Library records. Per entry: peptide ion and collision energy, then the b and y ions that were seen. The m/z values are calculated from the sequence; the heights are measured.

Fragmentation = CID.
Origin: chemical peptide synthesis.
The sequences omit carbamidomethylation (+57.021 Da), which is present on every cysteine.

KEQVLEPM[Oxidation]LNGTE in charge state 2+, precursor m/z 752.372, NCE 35
249.108=1% y2 / 258.145=1% b2
306.130=1% y3 / 386.203=1% b3
420.173=3% y4 / 485.272=7% b4
486.247=2% b8++ / 533.257=4% y5
598.356=44% b5 / 599.810=11% b10++
628.321=3% b11++ / 678.845=33% b12++
680.292=3% y6 / 727.398=100% b6
777.345=94% y7 / 906.387=34% y8
971.487=8% b8 / 1019.471=10% y9
1084.571=11% b9 / 1118.540=4% y10
1198.614=7% b10 / 1246.598=1% y11
1255.635=3% b11 / 1356.683=1% b12
1375.641=2% y12

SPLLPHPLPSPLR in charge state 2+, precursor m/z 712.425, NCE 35
298.176=14% b3 / 411.260=12% b4
458.772=18% y8++ / 472.288=1% y4
507.298=14% y9++ / 508.313=8% b5
563.840=20% y10++ / 569.341=12% y5
620.382=13% y11++ / 625.369=5% b12++
645.372=9% b6 / 668.909=3% y12++
682.425=3% y6 / 742.425=2% b7
779.477=51% y7 / 855.509=8% b8
916.536=6% y8 / 952.561=1% b9
1013.589=100% y9 / 1126.673=11% y10
1239.757=1% y11 / 1249.730=4% b12

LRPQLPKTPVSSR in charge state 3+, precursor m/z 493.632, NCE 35
175.119=4% y1 / 248.156=1% b4++
262.151=2% y2 / 270.192=7% b2
273.156=24% y5++ / 304.698=4% b5++
323.680=12% y6++ / 349.183=14% y3
353.224=7% b6++ / 367.245=1% b3
387.727=2% y7++ / 417.271=6% b7++
448.251=22% y4 / 467.795=67% b8++
545.304=100% y5 / 556.825=3% y10++
565.856=3% b10++ / 605.351=10% y11++
608.388=45% b5 / 609.372=19% b11++
646.352=30% y6 / 652.888=2% b12++
683.402=3% y12++ / 705.441=1% b6
774.447=4% y7 / 833.536=35% b7
871.500=5% y8 / 934.583=6% b8

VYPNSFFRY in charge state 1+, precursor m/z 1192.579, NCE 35
485.251=7% y3 / 561.267=1% b5
632.319=8% y4 / 708.335=8% b6
719.351=16% y5 / 833.394=4% y6
855.404=8% b7 / 930.447=35% y7
1011.505=100% b8 / 1093.510=5% y8

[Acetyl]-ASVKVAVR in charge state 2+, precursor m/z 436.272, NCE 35
175.119=10% y1 / 201.087=9% b2
274.187=7% y2 / 286.698=9% y5++
300.155=6% b3 / 336.232=6% y6++
345.224=19% y3 / 379.748=30% y7++
428.250=17% b4 / 444.293=43% y4
527.319=6% b5 / 572.388=100% y5
598.356=6% b6 / 671.456=4% y6
697.424=2% b7 / 758.488=3% y7